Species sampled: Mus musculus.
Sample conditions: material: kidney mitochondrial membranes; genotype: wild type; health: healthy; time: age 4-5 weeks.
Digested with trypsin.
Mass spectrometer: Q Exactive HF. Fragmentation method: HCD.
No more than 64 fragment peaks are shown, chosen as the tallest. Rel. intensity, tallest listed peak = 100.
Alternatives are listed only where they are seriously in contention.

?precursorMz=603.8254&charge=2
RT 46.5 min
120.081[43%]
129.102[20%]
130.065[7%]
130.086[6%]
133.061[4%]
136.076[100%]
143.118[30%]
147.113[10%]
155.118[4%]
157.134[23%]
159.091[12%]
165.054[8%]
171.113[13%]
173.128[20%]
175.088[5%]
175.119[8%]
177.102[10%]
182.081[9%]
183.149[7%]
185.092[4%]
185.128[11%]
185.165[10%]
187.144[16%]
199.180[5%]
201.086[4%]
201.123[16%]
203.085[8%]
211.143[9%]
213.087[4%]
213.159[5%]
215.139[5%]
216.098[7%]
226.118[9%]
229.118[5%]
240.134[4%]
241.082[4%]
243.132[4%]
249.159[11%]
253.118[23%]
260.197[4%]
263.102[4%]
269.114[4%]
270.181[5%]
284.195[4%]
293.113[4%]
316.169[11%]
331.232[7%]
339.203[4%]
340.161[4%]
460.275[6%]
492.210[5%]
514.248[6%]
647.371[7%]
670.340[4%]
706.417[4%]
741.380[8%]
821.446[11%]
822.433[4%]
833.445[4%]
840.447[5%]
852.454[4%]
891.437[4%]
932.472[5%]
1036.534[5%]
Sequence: GLSQDFVEALK 90%
Calculated monoisotopic mass: 1205.6292 Da; Taxon: Mus musculus; Neutral mass: 1205.636 Da; Peptide ends: one end was not made by the enzyme
Ions assigned:
120.081[43%] imm F
129.102[20%] y1-H2O
130.065[7%] unknown
130.086[6%] y1-NH3
133.061[4%] unknown
136.076[100%] unknown
143.118[30%] a2
147.113[10%] y1
155.118[4%] unknown
157.134[23%] unknown
159.091[12%] unknown
165.054[8%] unknown
171.113[13%] b2
173.128[20%] unknown
175.088[5%] unknown
175.119[8%] unknown
177.102[10%] unknown
182.081[9%] unknown
183.149[7%] unknown
185.092[4%] unknown
185.128[11%] unknown
185.165[10%] unknown
187.144[16%] unknown
199.180[5%] unknown
201.086[4%] unknown
201.123[16%] unknown
203.085[8%] unknown
211.143[9%] unknown
213.087[4%] unknown
213.159[5%] unknown
215.139[5%] unknown
216.098[7%] unknown
226.118[9%] unknown
229.118[5%] unknown
240.134[4%] b3-H2O
241.082[4%] unknown
243.132[4%] unknown
249.159[11%] unknown
253.118[23%] unknown
260.197[4%] y2
263.102[4%] unknown
269.114[4%] unknown
270.181[5%] unknown
284.195[4%] unknown
293.113[4%] unknown
316.169[11%] unknown
331.232[7%] y3
339.203[4%] unknown
340.161[4%] unknown
460.275[6%] y4
492.210[5%] unknown
514.248[6%] unknown
647.371[7%] unknown
670.340[4%] unknown
706.417[4%] y6
741.380[8%] unknown
821.446[11%] y7
822.433[4%] unknown
833.445[4%] unknown
840.447[5%] unknown
852.454[4%] unknown
891.437[4%] unknown
932.472[5%] y8-NH3
1036.534[5%] y9